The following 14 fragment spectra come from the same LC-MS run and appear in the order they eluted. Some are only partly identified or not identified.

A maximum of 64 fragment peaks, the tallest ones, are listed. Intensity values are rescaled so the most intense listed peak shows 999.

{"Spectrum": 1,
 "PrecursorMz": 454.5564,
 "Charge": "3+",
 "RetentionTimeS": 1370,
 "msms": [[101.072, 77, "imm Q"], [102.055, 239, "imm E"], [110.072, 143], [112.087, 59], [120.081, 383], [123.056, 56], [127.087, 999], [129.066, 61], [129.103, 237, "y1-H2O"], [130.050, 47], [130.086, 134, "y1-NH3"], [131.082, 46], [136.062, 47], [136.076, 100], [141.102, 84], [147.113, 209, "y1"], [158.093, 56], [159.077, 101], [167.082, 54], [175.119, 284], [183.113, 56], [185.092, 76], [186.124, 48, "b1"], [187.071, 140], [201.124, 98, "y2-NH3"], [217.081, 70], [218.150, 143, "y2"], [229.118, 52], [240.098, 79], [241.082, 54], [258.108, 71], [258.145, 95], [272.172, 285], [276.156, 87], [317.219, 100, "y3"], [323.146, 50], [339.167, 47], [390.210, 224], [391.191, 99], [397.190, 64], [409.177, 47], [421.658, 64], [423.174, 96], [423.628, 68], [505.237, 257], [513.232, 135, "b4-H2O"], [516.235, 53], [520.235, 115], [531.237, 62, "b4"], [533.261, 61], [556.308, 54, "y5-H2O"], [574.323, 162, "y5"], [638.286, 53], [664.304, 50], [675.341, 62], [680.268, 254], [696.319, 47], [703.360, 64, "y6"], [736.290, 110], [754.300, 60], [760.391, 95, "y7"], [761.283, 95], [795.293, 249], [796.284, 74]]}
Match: (+57.02)-KEESAGEEQVAK (confidence 0.45); K(+57.02)EESAGEEQVAK (confidence 0.20); KEE(+57.02)SAGEEQVAK (confidence 0.10); something else (confidence 0.25)

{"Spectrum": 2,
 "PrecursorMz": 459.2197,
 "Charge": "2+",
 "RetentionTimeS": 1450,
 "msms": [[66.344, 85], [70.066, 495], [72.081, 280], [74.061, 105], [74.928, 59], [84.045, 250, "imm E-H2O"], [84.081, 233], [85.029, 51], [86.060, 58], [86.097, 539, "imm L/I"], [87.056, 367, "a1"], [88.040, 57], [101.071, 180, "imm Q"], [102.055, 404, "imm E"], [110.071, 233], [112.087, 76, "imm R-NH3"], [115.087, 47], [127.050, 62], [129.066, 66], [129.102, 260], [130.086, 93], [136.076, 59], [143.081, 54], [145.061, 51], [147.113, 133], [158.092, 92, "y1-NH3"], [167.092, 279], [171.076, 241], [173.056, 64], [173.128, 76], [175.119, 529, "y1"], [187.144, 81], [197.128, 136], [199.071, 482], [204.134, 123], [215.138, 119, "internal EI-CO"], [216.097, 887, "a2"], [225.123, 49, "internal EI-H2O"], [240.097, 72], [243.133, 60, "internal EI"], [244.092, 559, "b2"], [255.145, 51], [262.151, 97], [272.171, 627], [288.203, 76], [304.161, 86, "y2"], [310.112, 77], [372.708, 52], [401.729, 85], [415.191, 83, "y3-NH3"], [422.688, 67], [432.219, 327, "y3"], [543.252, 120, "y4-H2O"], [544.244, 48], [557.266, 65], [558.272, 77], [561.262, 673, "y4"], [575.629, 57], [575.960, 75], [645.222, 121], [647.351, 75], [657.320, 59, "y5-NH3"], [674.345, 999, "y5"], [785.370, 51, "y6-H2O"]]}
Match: (+57.02)-GEIEQER (confidence 0.70); something else (confidence 0.30)

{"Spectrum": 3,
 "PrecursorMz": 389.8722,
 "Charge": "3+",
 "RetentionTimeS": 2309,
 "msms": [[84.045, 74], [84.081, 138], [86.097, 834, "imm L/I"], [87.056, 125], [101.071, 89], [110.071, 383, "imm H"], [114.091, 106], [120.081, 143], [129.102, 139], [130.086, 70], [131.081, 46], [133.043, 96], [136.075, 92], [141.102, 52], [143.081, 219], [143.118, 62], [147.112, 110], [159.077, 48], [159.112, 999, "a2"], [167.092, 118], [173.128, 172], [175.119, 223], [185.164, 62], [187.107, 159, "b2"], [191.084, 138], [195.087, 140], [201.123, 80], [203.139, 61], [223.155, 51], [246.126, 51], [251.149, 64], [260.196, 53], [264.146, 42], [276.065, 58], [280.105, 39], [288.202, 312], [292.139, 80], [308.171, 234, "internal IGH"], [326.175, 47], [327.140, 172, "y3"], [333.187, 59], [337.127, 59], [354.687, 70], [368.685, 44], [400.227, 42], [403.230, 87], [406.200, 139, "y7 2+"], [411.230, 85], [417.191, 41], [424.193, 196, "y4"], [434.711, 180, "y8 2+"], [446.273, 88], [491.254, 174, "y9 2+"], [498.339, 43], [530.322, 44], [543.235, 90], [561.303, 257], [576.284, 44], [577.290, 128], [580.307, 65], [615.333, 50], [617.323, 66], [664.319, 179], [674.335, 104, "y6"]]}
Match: SVIGHLHPH(+57.02)GG (confidence 0.70); something else (confidence 0.30)

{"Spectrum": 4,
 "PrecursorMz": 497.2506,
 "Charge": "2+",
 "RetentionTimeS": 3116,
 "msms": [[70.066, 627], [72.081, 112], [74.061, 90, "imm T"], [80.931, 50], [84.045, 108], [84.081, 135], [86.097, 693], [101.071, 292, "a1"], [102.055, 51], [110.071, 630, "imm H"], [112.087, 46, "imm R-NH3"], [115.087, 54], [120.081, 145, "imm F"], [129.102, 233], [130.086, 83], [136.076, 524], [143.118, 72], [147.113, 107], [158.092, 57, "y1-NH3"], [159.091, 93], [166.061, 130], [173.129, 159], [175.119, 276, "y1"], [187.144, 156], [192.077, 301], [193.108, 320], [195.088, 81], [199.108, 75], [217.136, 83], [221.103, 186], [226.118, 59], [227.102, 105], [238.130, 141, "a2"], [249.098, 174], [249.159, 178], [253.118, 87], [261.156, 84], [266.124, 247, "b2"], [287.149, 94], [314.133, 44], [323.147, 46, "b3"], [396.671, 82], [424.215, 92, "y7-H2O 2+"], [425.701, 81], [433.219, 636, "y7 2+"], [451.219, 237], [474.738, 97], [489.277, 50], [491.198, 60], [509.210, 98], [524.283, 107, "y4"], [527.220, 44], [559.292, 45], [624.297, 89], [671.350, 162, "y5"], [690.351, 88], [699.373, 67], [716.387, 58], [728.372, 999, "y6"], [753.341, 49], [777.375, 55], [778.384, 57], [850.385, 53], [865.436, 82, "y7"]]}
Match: (+57.02)-AHGFTFTR (confidence 0.80); something else (confidence 0.20)

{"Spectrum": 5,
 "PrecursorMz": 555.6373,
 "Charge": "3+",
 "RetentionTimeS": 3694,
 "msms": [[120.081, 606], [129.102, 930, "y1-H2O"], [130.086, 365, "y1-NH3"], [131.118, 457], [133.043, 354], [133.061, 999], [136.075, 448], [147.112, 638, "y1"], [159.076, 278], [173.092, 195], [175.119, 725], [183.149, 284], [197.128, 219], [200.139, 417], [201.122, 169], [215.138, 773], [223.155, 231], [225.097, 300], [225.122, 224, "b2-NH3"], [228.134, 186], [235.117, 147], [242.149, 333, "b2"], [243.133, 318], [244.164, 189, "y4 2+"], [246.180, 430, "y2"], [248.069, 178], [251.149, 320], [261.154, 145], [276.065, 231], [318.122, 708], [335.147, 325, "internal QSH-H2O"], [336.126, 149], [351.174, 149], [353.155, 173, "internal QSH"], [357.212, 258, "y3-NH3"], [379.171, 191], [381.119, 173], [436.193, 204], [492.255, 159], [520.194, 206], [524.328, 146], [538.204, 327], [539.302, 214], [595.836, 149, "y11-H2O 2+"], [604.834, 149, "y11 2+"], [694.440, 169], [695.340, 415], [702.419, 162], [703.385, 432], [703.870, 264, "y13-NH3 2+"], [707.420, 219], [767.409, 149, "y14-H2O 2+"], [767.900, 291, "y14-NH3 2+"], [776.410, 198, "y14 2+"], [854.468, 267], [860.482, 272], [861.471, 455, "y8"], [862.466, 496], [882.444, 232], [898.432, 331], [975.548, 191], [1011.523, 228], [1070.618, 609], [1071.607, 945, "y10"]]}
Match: LQQSHPLSASQ(+0.98)IQVK (confidence 0.55); LQQSHPLSASQIQ(+0.98)VK (confidence 0.35)

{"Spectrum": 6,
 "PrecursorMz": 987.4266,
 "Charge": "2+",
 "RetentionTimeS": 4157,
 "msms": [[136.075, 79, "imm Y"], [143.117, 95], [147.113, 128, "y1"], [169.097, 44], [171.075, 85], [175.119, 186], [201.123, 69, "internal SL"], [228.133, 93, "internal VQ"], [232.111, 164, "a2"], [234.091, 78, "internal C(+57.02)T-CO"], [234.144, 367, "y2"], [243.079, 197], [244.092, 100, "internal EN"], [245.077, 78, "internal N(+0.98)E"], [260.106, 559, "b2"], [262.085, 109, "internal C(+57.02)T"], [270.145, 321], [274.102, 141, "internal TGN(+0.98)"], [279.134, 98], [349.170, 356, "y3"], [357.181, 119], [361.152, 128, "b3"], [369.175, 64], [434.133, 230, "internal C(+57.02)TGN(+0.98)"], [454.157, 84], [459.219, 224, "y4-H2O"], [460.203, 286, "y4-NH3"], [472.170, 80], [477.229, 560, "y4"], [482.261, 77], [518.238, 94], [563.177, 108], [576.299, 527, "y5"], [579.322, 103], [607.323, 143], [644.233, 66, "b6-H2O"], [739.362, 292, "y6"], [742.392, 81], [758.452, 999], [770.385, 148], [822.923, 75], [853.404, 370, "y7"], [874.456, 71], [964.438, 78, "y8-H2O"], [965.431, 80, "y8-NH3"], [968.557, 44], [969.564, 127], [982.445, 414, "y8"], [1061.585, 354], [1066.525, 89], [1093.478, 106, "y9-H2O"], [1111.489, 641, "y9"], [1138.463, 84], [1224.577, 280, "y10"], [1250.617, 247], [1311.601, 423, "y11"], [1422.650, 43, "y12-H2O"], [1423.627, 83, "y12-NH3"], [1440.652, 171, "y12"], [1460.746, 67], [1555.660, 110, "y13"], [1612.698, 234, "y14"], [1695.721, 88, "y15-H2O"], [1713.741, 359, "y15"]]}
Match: VC(+57.02)TGN(+0.98)ESLEENYVQDSK selected as M+1 (confidence 0.90)
Calculated mass: 1971.8368 Da
Matched intensity: 65%

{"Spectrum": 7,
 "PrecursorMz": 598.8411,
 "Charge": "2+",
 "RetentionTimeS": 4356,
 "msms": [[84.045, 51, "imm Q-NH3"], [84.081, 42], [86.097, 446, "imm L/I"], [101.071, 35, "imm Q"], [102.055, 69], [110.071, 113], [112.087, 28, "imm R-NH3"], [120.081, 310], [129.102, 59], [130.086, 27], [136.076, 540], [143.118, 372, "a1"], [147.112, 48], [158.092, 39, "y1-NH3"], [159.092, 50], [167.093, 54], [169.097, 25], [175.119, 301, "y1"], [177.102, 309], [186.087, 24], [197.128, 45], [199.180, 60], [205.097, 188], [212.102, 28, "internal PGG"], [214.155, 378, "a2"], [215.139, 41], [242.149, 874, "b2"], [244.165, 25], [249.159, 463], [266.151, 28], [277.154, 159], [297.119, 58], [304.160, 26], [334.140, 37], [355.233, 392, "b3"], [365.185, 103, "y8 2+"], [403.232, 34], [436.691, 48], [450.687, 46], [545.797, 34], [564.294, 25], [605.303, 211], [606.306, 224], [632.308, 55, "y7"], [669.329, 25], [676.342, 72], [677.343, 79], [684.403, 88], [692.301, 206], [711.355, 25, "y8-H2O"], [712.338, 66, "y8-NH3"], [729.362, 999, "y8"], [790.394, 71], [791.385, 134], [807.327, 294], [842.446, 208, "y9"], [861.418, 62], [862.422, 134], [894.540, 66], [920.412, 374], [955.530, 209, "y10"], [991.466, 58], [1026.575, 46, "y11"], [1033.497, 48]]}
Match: (+57.02)-LAIIPGGGGTQR (confidence 0.85); something else (confidence 0.15)
Calculated mass: 1195.6673 Da
Matched intensity: 48%
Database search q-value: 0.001

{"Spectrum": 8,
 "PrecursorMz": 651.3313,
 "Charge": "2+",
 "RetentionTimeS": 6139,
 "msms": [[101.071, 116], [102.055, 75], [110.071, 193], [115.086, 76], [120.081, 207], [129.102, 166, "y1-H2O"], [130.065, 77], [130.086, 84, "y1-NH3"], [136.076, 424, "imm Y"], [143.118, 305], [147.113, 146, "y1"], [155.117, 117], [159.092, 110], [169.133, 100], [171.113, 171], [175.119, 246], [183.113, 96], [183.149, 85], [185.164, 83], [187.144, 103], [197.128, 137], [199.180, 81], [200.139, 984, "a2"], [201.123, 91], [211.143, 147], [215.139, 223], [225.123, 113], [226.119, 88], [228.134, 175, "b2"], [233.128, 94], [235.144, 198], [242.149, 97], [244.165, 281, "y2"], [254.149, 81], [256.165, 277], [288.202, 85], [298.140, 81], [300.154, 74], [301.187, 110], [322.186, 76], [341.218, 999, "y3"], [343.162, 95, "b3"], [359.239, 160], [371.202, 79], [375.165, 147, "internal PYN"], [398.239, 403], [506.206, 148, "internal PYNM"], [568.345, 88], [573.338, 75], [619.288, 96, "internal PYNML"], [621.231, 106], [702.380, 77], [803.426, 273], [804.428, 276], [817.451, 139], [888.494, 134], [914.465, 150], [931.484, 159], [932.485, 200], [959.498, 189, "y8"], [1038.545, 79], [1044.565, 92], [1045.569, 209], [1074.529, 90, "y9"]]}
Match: (+57.02)-GLDPYNMLPPK (confidence 0.60); something else (confidence 0.40)

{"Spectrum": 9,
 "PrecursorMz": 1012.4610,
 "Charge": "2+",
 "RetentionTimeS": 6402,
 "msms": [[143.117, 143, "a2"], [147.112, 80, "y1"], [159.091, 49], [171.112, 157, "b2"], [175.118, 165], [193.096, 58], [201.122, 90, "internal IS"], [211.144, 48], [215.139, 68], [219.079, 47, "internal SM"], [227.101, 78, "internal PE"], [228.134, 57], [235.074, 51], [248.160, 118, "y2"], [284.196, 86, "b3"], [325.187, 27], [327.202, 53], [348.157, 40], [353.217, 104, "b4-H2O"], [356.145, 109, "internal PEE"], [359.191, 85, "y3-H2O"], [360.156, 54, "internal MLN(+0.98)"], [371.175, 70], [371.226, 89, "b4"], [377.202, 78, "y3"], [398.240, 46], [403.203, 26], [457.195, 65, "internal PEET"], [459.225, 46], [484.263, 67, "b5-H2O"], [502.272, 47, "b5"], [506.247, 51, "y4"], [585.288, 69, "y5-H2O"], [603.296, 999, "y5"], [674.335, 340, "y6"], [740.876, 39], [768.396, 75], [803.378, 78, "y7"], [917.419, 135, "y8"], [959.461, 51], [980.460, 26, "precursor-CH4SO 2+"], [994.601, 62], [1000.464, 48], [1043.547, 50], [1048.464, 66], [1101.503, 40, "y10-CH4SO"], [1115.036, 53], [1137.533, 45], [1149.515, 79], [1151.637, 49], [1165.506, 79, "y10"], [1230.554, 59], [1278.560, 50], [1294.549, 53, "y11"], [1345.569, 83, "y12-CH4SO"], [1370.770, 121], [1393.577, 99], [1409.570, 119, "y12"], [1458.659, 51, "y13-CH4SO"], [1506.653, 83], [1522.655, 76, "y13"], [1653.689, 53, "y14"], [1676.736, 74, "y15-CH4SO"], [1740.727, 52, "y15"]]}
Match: AVISMLN(+0.98)ETM(+15.99)NEAPEETK (confidence 0.95)
Calculated mass: 2022.9126 Da
Matched intensity: 68%
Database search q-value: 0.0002

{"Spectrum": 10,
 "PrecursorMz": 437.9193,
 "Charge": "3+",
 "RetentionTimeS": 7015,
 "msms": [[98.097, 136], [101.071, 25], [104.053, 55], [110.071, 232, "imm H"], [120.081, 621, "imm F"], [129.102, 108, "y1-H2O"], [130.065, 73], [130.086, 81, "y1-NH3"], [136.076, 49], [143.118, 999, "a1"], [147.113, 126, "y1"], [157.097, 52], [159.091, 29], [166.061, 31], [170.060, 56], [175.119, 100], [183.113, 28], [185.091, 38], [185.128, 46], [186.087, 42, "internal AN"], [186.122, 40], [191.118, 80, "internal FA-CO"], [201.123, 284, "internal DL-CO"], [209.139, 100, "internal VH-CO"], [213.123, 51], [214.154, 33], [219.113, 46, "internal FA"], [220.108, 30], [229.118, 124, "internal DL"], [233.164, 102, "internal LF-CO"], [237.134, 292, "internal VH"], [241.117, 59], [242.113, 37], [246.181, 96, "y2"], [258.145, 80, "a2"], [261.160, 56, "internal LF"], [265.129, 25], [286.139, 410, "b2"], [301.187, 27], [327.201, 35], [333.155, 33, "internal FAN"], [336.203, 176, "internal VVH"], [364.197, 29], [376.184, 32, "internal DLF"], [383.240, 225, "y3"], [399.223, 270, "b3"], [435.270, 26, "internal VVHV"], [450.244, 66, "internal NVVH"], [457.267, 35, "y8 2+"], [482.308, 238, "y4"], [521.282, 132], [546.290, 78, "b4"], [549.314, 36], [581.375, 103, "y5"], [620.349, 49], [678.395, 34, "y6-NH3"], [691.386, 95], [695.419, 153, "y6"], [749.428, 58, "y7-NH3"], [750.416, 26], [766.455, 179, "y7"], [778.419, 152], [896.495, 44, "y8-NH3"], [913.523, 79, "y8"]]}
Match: (+57.02)-LDLFANVVHVK (confidence 0.70); something else (confidence 0.30)

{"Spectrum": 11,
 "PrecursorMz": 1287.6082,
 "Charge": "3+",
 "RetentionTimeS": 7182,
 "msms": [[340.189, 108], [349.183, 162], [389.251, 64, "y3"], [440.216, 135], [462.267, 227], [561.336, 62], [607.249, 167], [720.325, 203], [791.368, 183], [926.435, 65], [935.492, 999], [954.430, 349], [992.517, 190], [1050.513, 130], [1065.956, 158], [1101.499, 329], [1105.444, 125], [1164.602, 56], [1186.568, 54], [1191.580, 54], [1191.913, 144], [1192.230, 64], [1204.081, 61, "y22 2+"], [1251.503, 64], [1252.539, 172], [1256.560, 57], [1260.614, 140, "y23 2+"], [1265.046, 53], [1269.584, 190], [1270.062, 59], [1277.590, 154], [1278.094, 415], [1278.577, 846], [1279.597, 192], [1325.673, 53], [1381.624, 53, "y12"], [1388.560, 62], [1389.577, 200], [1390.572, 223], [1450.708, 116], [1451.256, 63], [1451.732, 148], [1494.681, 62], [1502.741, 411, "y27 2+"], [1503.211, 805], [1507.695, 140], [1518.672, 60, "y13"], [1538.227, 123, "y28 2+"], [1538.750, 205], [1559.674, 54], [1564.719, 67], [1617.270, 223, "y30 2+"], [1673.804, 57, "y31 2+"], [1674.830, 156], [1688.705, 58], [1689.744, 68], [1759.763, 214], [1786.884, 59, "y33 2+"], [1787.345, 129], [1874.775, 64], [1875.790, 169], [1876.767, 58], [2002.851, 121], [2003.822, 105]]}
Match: GTGAPELGTAPEEELAALQLGPTHHEC(+57.02)EAGPPHDTLR selected as M+2 (confidence 0.90)
Calculated mass: 3857.8279 Da
Matched intensity: 12%
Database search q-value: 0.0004

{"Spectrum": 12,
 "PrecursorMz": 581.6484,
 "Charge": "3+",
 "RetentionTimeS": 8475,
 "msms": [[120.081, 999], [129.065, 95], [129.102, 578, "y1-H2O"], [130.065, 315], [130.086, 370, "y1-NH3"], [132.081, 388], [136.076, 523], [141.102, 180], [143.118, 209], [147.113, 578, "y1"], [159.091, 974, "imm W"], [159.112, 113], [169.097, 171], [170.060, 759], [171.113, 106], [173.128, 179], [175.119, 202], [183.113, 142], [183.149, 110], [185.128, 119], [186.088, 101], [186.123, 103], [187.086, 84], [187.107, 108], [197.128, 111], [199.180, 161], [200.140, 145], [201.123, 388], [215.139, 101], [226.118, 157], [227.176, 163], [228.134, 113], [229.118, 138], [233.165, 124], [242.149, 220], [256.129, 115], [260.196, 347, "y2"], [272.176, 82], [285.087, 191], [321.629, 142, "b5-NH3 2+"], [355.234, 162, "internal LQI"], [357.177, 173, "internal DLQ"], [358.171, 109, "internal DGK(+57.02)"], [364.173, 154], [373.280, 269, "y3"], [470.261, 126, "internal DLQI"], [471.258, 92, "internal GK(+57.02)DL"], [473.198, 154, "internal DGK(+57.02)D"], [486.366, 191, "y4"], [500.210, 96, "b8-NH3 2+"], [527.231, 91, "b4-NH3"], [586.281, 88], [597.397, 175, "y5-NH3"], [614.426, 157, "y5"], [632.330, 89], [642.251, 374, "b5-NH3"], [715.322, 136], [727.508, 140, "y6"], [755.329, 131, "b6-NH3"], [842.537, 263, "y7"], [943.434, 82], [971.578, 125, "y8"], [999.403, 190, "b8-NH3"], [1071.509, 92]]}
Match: WDGK(+57.02)DLEDLQILIK (confidence 0.65); WDGKD(+57.02)LEDLQILIK (confidence 0.10); something else (confidence 0.25)

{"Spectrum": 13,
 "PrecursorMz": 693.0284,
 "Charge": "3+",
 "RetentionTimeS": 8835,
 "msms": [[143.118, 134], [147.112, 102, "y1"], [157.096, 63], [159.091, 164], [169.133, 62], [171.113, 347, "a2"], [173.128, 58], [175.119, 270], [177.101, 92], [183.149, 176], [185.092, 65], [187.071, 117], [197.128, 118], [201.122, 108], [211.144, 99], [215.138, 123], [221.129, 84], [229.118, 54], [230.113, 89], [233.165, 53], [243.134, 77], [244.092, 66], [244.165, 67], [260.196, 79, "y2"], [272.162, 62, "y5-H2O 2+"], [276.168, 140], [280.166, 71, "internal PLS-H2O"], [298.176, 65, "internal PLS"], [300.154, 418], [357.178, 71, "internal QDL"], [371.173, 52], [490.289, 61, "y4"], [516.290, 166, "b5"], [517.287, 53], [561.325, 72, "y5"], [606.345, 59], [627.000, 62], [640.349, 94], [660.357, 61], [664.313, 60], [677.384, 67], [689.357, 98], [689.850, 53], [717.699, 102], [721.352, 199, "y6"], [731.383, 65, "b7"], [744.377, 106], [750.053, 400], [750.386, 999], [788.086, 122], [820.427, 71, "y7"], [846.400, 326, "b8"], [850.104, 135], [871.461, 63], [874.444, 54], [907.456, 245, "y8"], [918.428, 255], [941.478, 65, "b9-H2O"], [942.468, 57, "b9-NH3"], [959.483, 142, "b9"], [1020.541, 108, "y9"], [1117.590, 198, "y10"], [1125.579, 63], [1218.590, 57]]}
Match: TPGLFSQDLPLSVC(+57.02)ATELK selected as M+1 (confidence 0.99)
Calculated mass: 2075.0609 Da
Matched intensity: 31%
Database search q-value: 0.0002

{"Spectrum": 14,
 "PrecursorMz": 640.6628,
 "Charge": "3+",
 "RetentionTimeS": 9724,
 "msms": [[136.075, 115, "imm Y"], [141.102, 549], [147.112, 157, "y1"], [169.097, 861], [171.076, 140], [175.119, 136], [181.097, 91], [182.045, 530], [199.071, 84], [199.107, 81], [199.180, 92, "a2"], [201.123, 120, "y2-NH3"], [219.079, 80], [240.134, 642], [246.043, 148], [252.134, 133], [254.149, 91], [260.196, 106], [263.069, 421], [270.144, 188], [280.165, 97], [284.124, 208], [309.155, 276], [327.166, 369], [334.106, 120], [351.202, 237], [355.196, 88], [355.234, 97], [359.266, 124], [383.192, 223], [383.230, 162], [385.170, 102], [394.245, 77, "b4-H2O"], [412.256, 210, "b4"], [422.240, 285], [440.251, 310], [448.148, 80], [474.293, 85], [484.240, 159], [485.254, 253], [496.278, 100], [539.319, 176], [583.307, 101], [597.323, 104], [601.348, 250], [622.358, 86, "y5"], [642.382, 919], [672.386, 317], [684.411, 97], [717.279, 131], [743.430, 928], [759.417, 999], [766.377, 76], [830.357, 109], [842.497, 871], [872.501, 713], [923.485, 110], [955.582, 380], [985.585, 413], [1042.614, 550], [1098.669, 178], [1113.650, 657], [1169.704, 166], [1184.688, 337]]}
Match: LINAEYAC(+57.02)YKAEKFAK selected as M+1 (confidence 0.30); GFRC(+57.02)SGVEGQDVVQLLR (confidence 0.10); something else (confidence 0.60)

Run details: This one is from Mus musculus. Conditions of this sample: genotype: wild type. Protein cleavage by trypsin. Acquisition details: instrument Q Exactive Plus, fragmentation HCD.